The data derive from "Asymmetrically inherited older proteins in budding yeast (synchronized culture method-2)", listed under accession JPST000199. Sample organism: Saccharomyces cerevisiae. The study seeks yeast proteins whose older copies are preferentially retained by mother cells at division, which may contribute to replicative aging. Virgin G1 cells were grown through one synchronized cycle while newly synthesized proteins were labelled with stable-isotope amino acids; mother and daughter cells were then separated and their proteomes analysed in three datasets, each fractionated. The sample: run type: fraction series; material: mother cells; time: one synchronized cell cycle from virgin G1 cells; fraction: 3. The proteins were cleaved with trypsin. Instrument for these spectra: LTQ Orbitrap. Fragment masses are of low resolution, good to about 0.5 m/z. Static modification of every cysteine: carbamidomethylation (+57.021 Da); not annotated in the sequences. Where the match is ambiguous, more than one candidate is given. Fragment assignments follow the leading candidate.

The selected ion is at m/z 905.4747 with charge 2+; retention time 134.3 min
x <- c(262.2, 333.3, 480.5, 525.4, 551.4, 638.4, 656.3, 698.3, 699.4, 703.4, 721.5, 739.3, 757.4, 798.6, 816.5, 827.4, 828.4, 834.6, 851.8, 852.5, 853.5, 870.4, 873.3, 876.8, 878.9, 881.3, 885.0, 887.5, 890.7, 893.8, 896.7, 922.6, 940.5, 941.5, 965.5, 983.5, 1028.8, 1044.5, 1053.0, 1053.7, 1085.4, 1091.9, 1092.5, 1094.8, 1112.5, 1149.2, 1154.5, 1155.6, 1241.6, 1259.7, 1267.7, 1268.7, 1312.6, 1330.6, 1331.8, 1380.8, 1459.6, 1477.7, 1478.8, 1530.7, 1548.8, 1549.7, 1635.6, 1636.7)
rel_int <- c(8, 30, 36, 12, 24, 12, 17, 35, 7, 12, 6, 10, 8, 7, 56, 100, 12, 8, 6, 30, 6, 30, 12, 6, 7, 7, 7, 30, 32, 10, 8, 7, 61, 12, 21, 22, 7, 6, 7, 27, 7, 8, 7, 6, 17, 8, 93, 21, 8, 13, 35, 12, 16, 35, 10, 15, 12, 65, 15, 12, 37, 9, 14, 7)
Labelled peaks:
262.2  y2
333.3  y3
480.5  y4
525.4  b6-H2O
551.4  y5
638.4  b7-H2O
656.3  b7
698.3  y6
699.4  y6 isotope
739.3  b8-H2O
757.4  b8
827.4  y7
828.4  y7 isotope
852.5  b9-H2O
853.5  b9-H2O isotope
870.4  b9
896.7  precursor-H2O 2+
922.6  y8-H2O
940.5  y8
941.5  y8 isotope
965.5  b10-H2O
983.5  b10
1053.7  y9
1094.8  b11-H2O
1112.5  b11
1154.5  y10
1155.6  y10 isotope
1241.6  b12-H2O
1259.7  b12
1267.7  y11
1268.7  y11 isotope
1312.6  b13-H2O
1330.6  b13
1331.8  b13 isotope
1380.8  y12
1459.6  b14-H2O
1477.7  b14
1478.8  b14 isotope
1530.7  b15-H2O
1548.8  b15
1549.7  b15 isotope
1635.6  b16
1636.7  b16 isotope
Sequence: SDGGLLITLLEM[Oxidation]AFASR (very strong)
Formula: C79H132N20O26S
Intensity explained: 79%
Backbone bonds with an ion: 12 of 16
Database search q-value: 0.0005
From protein: Phosphoribosylformylglycinamidine synthase (ADE6, P38972)
Observed mass: 1808.935 Da
Order not shown by the fragments: S1-L5